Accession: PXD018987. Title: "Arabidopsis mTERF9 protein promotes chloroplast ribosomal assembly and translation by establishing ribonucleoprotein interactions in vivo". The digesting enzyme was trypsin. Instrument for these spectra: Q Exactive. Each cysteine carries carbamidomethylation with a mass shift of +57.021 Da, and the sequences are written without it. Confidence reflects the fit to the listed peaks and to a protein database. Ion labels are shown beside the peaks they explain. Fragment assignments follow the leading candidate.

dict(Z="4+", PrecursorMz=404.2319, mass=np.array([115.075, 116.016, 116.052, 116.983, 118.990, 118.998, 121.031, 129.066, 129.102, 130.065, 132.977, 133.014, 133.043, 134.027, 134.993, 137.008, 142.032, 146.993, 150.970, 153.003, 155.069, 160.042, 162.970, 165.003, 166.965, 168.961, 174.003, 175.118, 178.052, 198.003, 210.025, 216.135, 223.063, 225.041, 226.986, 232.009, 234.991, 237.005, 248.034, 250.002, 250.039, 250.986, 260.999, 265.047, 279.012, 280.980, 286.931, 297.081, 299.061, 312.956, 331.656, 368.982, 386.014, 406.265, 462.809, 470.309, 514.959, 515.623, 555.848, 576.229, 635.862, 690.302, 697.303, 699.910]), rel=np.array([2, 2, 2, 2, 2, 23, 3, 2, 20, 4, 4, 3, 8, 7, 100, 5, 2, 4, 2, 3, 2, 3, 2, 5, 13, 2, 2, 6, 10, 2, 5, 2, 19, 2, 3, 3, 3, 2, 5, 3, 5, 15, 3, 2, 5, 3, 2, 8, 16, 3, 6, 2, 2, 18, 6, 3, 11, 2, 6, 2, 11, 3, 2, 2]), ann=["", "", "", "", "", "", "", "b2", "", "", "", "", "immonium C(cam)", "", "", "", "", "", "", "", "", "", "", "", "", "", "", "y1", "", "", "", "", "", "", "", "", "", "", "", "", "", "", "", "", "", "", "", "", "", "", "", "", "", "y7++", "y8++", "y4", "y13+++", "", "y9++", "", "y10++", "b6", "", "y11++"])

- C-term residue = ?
  Residue: arginine (R).

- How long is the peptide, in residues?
  Residues: 14.

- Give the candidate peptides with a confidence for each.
    AGSKCWLGKRPVVR, 99%